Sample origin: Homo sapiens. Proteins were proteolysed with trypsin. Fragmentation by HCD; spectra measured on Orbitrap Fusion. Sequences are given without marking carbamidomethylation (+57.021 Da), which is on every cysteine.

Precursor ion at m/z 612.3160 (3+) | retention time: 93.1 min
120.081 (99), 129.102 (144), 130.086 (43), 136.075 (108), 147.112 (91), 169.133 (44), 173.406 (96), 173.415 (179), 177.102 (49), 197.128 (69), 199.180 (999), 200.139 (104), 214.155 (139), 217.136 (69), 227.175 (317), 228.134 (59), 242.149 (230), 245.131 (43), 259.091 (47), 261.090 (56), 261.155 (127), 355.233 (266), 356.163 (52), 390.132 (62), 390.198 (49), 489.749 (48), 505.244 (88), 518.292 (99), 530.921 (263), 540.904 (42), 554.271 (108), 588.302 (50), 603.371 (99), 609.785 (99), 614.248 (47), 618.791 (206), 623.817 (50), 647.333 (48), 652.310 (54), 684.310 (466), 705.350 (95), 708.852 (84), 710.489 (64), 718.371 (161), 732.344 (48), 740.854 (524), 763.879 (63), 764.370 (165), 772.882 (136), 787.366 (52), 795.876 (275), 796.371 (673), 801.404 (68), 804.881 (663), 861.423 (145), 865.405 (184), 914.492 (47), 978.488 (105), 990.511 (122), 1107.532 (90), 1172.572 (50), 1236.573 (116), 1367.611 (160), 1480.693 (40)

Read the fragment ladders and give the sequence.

The precursor appears at m/z 612.3160 with charge 3+; its neutral mass is 1833.926 Da.

Beginning at water plus a proton (19.018), read the y ions from the C-terminus:
y1 147.112: +128.094 = K
y2 261.155: +114.043 = N
y3 390.198: +129.043 = E
y4 518.292: +128.094 = K
y5 647.333: +129.041 = E
y6 718.371: +71.038 = A
y7 865.405: +147.034 = M(+15.99)
y8 978.488: +113.083 = L/I
y9 1107.532: +129.044 = E
y10 1236.573: +129.041 = E
y11 1367.611: +131.038 = M
y12 1480.693: +113.082 = L/I
MH+ exceeds the last y ion by 354.24, corresponding to an unread stretch

b ladder, starting at 1.007 for a proton, read from the N-terminus:
b2 227.175: +226.168 = perhaps L/I + L/I
b3 355.233: +128.058 = Q

The steps fix [226.168 Da]QLMEELM(+15.99)AEKENK, where a mass stands for residues that they leave open. Read L as L or I.

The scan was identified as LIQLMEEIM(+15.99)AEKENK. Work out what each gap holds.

LI accounts for the 226.168 gap (calc. 226.168).
Peptide mass: 1833.922 Da (calculated).

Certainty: 0.99
Identified fragments: 129.102 is y1-H2O; 130.086 is y1-NH3; 147.112 is y1; 199.180 is a2; 214.155 is internal-IQ-CO; 217.136 is internal-LM-CO; 227.175 is b2; 242.149 is internal-IQ; 245.131 is internal-LM; 259.091 is internal-EE; 261.090 is internal-ME; 261.155 is y2; 355.233 is b3; 390.132 is internal-MEE; 390.198 is y3; 489.749 is y8^2; 518.292 is y4; 554.271 is y9^2; 609.785 is y10-H2O^2; 618.791 is y10^2; 647.333 is y5; 652.310 is y11-CH4SO^2; 684.310 is y11^2; 708.852 is y12-CH4SO^2; 718.371 is y6; 732.344 is y12-NH3^2; 740.854 is y12^2; 772.882 is y13-CH4SO^2; 795.876 is y13-H2O^2; 796.371 is y13-NH3^2; 801.404 is y7-CH4SO; 804.881 is y13^2; 861.423 is y14^2; 865.405 is y7; 914.492 is y8-CH4SO; 978.488 is y8; 1107.532 is y9; 1172.572 is y10-CH4SO; 1236.573 is y10; 1367.611 is y11; 1480.693 is y12